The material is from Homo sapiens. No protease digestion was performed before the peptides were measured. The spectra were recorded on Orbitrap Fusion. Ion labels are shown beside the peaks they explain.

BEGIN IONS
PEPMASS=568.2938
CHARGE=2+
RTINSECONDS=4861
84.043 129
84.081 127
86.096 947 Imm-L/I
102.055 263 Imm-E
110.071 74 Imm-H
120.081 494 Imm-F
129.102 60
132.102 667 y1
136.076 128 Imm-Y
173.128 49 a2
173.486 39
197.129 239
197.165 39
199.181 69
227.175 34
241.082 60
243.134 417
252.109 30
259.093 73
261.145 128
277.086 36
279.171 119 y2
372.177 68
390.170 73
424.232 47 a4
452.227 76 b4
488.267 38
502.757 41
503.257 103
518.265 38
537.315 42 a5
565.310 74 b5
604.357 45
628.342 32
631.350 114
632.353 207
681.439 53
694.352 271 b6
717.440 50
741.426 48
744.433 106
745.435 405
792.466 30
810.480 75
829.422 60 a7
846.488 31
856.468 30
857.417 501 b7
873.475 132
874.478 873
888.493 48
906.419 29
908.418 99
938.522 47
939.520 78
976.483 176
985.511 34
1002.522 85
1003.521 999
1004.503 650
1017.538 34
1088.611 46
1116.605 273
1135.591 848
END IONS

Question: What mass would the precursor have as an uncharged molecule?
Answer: M = (m/z − 1.00728) × 2 = 1134.573 Da.

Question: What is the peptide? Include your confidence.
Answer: {"SLNHLEYFI": "98%"}

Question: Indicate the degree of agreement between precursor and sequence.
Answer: Theoretical m/z = 568.2928, thus error = +1.8 ppm.